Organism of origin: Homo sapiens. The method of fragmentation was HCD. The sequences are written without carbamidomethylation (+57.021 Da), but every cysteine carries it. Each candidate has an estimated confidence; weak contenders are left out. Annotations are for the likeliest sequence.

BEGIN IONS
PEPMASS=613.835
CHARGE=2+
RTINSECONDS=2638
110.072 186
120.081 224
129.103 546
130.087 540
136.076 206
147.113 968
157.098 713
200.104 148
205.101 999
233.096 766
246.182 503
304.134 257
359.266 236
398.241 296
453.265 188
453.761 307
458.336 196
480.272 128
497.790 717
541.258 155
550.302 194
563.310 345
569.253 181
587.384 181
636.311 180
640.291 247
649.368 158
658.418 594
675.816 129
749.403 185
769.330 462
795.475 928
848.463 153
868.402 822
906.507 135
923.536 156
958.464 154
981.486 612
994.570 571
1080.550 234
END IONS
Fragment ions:
110.072  immonium H
129.103  y1-H2O
130.087  y1-NH3
147.113  y1
200.104  int(AQ)
205.101  a2
233.096  b2
246.182  y2
304.134  b3
359.266  y3
398.241  y7++
453.265  y8-H2O++
453.761  y8-NH3++
458.336  y4
497.790  y9++
541.258  a5
563.310  y10++
569.253  b5
587.384  y5
640.291  b6
658.418  y6
769.330  b7
795.475  y7
868.402  b8
906.507  y8-NH3
923.536  y8
981.486  b9
994.570  y9
1080.550  b10
Proposed peptide: TMAQHAEVLVK, firm
Chemical formula: C53H91N15O16S
Explained intensity: 84%
From protein: Histone-arginine methyltransferase CARM1 (CARM1, Q86X55)
Taxon: Homo sapiens
Neutral mass: 1225.655 Da